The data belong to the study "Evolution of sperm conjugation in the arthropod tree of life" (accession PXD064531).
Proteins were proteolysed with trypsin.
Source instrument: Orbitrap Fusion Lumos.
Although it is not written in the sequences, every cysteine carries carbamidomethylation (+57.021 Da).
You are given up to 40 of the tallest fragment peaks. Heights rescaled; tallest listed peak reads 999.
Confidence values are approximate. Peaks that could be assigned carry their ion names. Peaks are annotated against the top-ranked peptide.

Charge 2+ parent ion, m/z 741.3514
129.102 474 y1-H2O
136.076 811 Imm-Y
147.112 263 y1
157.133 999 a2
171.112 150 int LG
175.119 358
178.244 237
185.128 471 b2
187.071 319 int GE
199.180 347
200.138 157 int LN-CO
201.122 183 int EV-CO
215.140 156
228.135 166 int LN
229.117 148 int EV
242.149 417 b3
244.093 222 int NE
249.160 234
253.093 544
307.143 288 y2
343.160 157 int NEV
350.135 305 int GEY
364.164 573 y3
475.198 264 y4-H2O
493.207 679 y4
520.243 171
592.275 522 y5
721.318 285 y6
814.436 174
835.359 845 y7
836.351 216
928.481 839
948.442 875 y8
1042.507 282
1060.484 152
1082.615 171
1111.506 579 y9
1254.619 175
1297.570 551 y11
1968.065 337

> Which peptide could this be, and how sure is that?
ALGEYLNEVEGCK, probability 99%

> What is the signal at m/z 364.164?
The signal at m/z 364.164 corresponds to y3, namely the last 3 residues (GCK), charge 1+.

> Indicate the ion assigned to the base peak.
Ion: a2. m/z: 157.133. Corresponds to the first 2 residues (AL), charge 1+, minus CO.

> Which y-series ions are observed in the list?
y1, y2, y3, y4, y5, y6, y7, y8, y9 and y11.